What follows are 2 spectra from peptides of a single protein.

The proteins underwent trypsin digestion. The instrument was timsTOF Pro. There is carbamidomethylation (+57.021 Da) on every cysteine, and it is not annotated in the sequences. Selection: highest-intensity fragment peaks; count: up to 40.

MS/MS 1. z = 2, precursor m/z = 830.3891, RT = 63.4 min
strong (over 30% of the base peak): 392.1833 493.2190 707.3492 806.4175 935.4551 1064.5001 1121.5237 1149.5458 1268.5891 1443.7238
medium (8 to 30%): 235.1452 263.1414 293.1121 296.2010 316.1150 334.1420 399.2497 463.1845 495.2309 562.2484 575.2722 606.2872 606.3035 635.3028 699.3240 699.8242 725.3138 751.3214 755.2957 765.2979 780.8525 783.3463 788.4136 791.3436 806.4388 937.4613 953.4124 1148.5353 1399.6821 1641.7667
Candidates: {"VYEFGEEVTLTCGR": "99%"}
Ions assigned: a2 at 235.1452, b2 at 263.1414, int(YE) at 293.1121, int(GEE) at 316.1150, int(EFG) at 334.1420, b3 at 392.1833, int(EFGE) at 463.1845, y4 at 493.2190, y5 at 606.3035, y12++ at 699.3240, y12++ isotope at 699.8242, y6 at 707.3492, b6 at 725.3138, y13++ at 780.8525, y7-H2O at 788.4136, y7 at 806.4175, y8 at 935.4551, b8 at 953.4124, y9 at 1064.5001, y10 at 1121.5237, b10-H2O at 1149.5458, b11 at 1268.5891

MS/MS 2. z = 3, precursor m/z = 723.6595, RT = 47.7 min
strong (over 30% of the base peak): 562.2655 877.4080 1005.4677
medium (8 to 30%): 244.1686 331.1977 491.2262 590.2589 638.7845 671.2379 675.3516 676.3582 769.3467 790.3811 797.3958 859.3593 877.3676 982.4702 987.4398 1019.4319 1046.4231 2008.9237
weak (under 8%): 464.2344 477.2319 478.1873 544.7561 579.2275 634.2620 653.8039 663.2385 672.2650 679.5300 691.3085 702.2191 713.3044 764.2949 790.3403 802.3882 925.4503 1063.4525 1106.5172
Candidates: {"ITCTNTGEWTQSDLACSPK": "99%"}
Ions assigned: y2 at 244.1686, y3 at 331.1977, y4 at 491.2262, y10-H2O++ at 544.7561, y5 at 562.2655, b5 at 590.2589, y6 at 675.3516, b6 at 691.3085, y7 at 790.3811, b8-H2O at 859.3593, b8 at 877.3676, y8 at 877.4080, y9 at 1005.4677, y18-H2O++ at 1019.4319, b9-NH3 at 1046.4231, b9 at 1063.4525, y10 at 1106.5172

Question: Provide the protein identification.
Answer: Beta-2-glycoprotein 1 (LOC116043043, A0A8C9YAD3, Sander lucioperca).

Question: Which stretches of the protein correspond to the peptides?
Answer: VYEFGEEVTLTCGR (42-55), ITCTNTGEWTQSDLACSPK (67-85).

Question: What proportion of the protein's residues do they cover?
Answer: In residues: 33 of 365, or 9%.